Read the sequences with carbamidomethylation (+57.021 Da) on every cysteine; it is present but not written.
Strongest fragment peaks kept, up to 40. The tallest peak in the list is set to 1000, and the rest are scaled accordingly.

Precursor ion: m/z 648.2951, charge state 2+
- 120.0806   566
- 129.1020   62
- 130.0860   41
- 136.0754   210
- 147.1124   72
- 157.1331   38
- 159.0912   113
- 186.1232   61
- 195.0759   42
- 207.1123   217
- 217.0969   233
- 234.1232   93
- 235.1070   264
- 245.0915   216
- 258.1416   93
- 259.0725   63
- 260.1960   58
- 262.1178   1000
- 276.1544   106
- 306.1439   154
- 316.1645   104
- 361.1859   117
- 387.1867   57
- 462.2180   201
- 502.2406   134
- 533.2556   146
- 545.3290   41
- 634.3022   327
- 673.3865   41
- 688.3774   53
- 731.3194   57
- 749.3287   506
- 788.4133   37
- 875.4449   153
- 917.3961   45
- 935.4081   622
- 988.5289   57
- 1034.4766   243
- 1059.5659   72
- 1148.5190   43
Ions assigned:
  262.1178 b2+
  935.4081 y8+
  120.0806 imm. F
  749.3287 y7+
  634.3022 y6+
  1034.4766 y9+
  245.0915 b2-NH3+
  462.2180 y4+
  533.2556 y5+
  361.1859 b3+
  159.0912 imm. W
  276.1544 y2+
  234.1232 a2+
  258.1416 y2-H2O+
  147.1124 y1+
  129.1020 y1-H2O+
  731.3194 y7-H2O+
  387.1867 y3-H2O+
  917.3961 y8-H2O+
  1148.5190 y10+
  130.0860 y1-NH3+
Top candidate: FNVWDTAGQ[Deamidated]EK
Estimated confidence: confident
Calculated monoisotopic mass: 1294.5830 Da
Cleavages seen: 9 of 10

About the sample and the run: organism=Homo sapiens. The sample: run type: fraction series; strain: HEK293; material: cells; dose: 250 µg peptide; fraction: 02. Digestion of the proteins employed trypsin. Peptide fragmentation: HCD.